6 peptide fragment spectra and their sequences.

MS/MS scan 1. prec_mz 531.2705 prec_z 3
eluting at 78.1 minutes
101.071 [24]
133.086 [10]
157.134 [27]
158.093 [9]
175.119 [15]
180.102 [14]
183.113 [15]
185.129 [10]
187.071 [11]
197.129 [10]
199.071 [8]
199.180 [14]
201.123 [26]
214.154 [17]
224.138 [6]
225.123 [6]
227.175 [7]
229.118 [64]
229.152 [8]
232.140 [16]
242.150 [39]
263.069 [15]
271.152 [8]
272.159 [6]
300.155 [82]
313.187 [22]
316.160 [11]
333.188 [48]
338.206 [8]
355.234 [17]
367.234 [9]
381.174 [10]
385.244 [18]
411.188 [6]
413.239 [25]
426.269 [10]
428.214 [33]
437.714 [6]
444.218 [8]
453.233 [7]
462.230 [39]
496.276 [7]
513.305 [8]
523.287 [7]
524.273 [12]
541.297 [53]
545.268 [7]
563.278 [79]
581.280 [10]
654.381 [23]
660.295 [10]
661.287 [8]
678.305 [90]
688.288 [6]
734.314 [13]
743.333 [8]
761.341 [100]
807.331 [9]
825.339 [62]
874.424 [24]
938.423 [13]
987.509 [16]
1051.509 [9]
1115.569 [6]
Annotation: 175.12 (y1 +R) | 232.14 (y2 +G) | 333.19 (y3 +T) | 462.23 (y4 +E) | 563.28 (y5 +T) | 678.31 (y6 +D) | 825.34 (y7 +M[Oxidation]) | 938.42 (y8 +I) | 1051.51 (y9 +L) | 229.12 (b2 +ID) | 300.16 (b3 +A) | 413.24 (b4 +I) | 541.30 (b5 +Q) | 654.38 (b6 +L) | 158.09 (y1-NH3) | 316.16 (y3-NH3) | 444.22 (y4-H2O) | 545.27 (y5-H2O) | 660.30 (y6-H2O) | 761.34 (y7-CH4SO) | 807.33 (y7-H2O) | 874.42 (y8-CH4SO) | 987.51 (y9-CH4SO) | 1115.57 (y10-CH4SO) | 581.28 (y10-H2O^2) | 523.29 (b5-H2O) | 524.27 (b5-NH3) | 201.12 (a2) | 272.16 (a3) | 385.24 (a4) | 513.31 (a5) | 157.13 (internal AI-CO) | 185.13 (internal AI) | 187.07 (internal DA) | 199.18 (internal LI-CO) | 214.15 (internal IQ-CO) | 227.18 (internal LI) | 242.15 (internal IQ) | 263.07 (internal M[Oxidation]D) | 313.19 (internal AIQ) | 355.23 (internal IQL) | 426.27 (internal AIQL) | 428.21 (internal DAIQ) | 101.07 (Imm-Q)
Proposed sequence: IDAIQLIM[Oxidation]DTETGR - very strong
Monoisotopic mass: 1590.7923 Da
Precursor error: -1.7 ppm

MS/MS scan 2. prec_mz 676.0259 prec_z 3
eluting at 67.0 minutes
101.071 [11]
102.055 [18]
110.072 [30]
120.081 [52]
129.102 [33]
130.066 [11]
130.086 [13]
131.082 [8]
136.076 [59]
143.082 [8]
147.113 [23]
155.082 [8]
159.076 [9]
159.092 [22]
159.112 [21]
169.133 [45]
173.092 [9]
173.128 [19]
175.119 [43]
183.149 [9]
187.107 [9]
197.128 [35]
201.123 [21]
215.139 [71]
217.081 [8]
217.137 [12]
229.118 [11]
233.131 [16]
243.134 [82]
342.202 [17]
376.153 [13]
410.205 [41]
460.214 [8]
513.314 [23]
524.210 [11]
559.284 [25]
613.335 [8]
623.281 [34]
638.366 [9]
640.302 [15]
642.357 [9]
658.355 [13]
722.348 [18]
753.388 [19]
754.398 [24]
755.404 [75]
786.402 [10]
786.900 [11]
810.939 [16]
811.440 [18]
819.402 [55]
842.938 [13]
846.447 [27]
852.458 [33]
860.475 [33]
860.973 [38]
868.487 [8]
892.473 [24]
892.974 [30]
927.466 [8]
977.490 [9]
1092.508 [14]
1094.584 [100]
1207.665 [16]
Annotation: 175.12 (y1 +R) | 524.21 (y4 +M[Oxidation]SD) | 623.28 (y5 +V) | 722.35 (y6 +V) | 819.40 (y7 +P) | 410.21 (y7^2) | 786.40 (y14^2) | 842.94 (y15^2 +L) | 892.47 (y16^2 +V) | 243.13 (b2 +LE) | 342.20 (b3 +V) | 1094.58 (b10) | 1207.67 (b11 +I) | 460.21 (y4-CH4SO) | 559.28 (y5-CH4SO) | 658.36 (y6-CH4SO) | 755.40 (y7-CH4SO) | 868.49 (y8-CH4SO) | 754.40 (y14-CH4SO^2) | 810.94 (y15-CH4SO^2) | 860.48 (y16-CH4SO^2) | 215.14 (a2) | 102.06 (Imm-E) | 786.90 (y14^2 iso1) | 811.44 (y15-CH4SO^2 iso1) | 860.97 (y16-CH4SO^2 iso1) | 892.97 (y16^2 iso1)
Proposed sequence: LEVLGRPDVDIPVVM[Oxidation]SDR - very strong
Monoisotopic mass: 2025.0565 Da
Precursor error: -0.3 ppm

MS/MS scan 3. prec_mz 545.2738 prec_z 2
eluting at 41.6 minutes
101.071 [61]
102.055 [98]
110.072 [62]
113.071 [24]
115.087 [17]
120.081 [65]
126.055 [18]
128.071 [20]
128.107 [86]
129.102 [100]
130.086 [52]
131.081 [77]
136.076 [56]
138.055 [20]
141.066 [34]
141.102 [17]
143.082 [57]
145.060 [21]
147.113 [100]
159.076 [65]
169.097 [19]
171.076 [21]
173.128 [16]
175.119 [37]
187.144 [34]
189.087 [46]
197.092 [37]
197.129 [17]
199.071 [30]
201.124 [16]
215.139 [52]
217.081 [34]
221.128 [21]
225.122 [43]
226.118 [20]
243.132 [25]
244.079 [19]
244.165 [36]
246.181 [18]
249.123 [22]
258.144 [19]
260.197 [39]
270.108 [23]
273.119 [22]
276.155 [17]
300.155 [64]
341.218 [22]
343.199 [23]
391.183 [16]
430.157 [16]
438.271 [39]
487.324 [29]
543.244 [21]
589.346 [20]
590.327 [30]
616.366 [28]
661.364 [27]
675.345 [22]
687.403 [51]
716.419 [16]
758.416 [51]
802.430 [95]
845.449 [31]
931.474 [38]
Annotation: 147.11 (y1 +K) | 260.20 (y2 +L) | 487.32 (y4 +NL) | 616.37 (y5 +E) | 687.40 (y6 +A) | 802.43 (y7 +D) | 931.47 (y8 +E) | 159.08 (b2 +AS) | 129.10 (y1-H2O) | 130.09 (y1-NH3) | 141.07 (b2-H2O) | 270.11 (b3-H2O) | 131.08 (a2) | 341.22 (internal NLL) | 430.16 (internal DAEN) | 102.06 (Imm-E)
Proposed sequence: ASEDAENLLK - very strong
Monoisotopic mass: 1088.5350 Da
Precursor error: -1.8 ppm

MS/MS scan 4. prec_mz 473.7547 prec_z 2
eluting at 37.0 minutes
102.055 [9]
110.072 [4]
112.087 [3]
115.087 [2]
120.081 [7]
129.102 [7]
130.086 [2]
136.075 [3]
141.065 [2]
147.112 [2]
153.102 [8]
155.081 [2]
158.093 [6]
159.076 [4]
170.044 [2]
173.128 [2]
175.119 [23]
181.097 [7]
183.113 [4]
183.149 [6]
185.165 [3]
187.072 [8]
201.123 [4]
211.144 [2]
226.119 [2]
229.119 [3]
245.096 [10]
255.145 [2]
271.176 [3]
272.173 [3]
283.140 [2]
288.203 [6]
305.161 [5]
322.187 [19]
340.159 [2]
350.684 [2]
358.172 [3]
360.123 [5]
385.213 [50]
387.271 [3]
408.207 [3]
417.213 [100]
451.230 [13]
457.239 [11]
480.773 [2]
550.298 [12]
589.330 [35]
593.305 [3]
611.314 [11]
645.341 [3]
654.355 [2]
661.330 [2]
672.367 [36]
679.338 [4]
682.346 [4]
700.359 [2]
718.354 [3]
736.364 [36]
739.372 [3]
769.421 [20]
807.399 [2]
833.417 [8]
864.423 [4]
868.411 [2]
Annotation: 175.12 (y1 +R) | 288.20 (y2 +L) | 387.27 (y3 +V) | 589.33 (y5 +DS) | 736.36 (y6 +M[Oxidation]) | 833.42 (y7 +P) | 417.21 (y7^2) | 211.14 (b2 +IP) | 158.09 (y1-NH3) | 271.18 (y2-NH3) | 672.37 (y6-CH4SO) | 718.35 (y6-H2O) | 769.42 (y7-CH4SO) | 385.21 (y7-CH4SO^2) | 408.21 (y7-H2O^2) | 183.15 (a2) | 245.10 (internal PM[Oxidation]) | 360.12 (internal PM[Oxidation]D) | 112.09 (Imm-R-NH3)
Proposed sequence: IPM[Oxidation]DSVLR - very strong
Monoisotopic mass: 945.4954 Da
Precursor error: -0.5 ppm

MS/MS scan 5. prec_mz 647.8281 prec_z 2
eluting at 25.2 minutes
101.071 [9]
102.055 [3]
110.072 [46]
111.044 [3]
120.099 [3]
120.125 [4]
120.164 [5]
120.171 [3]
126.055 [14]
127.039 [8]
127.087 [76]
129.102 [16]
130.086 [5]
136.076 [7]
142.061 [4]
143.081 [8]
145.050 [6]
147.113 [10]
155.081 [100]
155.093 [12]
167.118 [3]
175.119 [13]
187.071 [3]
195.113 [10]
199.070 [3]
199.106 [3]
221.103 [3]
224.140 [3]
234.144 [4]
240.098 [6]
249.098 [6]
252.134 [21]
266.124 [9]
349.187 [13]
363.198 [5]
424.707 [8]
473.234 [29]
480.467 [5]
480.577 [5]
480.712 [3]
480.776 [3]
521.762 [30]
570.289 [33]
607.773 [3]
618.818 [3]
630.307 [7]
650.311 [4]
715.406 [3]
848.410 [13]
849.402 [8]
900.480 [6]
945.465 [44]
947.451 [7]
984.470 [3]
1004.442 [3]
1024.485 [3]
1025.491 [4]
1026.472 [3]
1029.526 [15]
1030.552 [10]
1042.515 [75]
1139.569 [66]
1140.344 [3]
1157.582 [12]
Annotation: 175.12 (y1 +R) | 363.20 (y3 +ST) | 650.31 (y6 +ASE) | 848.41 (y8 +PT) | 424.71 (y8^2) | 945.47 (y9 +P) | 473.23 (y9^2) | 1042.52 (y10 +P) | 521.76 (y10^2) | 1139.57 (y11 +P) | 570.29 (y11^2) | 618.82 (y12^2 +P) | 155.08 (b2 +GP) | 252.13 (b3 +P) | 349.19 (b4 +P) | 1025.49 (y10-NH3) | 127.09 (a2) | 224.14 (a3) | 167.12 (internal PP-CO) | 195.11 (internal PP) | 199.11 (internal PT) | 102.06 (Imm-E)
Proposed sequence: GPPPPPTASESTR selected as M+1 - strong; HQEANAQELVR - very weak
Monoisotopic mass: 1292.6361 Da

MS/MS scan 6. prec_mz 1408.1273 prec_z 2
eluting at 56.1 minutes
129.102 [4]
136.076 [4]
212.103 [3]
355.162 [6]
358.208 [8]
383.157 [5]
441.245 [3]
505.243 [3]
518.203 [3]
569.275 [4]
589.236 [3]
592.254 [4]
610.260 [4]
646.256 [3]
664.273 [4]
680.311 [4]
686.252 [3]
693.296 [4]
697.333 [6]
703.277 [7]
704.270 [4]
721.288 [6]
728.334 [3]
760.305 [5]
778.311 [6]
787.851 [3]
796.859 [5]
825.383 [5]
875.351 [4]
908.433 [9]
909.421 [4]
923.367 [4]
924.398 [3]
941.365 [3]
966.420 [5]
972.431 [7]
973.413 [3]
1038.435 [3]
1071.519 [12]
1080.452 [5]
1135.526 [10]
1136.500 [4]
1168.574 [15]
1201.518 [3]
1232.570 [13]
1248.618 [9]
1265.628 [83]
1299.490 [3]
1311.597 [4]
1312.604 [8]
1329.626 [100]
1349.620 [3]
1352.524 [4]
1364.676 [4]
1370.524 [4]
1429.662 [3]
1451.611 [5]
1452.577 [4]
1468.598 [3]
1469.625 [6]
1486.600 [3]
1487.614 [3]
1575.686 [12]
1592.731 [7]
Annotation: 358.21 (y3 +PNK) | 505.24 (y4 +M[Oxidation]) | 1135.53 (y9) | 1232.57 (y10 +P) | 1329.63 (y11 +P) | 721.29 (b9) | 778.31 (b10 +G) | 941.37 (b11 +Y) | 129.10 (y1-H2O) | 441.25 (y4-CH4SO) | 1071.52 (y9-CH4SO) | 1168.57 (y10-CH4SO) | 1265.63 (y11-CH4SO) | 1312.60 (y11-NH3) | 518.20 (b7-H2O) | 703.28 (b9-H2O) | 760.31 (b10-H2O) | 923.37 (b11-H2O) | 1299.49 (b14-NH3) | 693.30 (a9) | 212.10 (internal PN) | 569.28 (internal PPPNY) | 697.33 (internal PPPNYQ) | 728.33 (internal PPNYQQ) | 136.08 (Imm-Y)
Proposed sequence: GGYGGGSGQGYNNFAVPPPNYQQM[Oxidation]PNK - strong
Monoisotopic mass: 2814.2456 Da
Precursor error: -2.0 ppm

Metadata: The sample material stems from Drosophila melanogaster. Digestion was done with trypsin. Tandem mass spectra were obtained on Q Exactive by means of HCD fragmentation.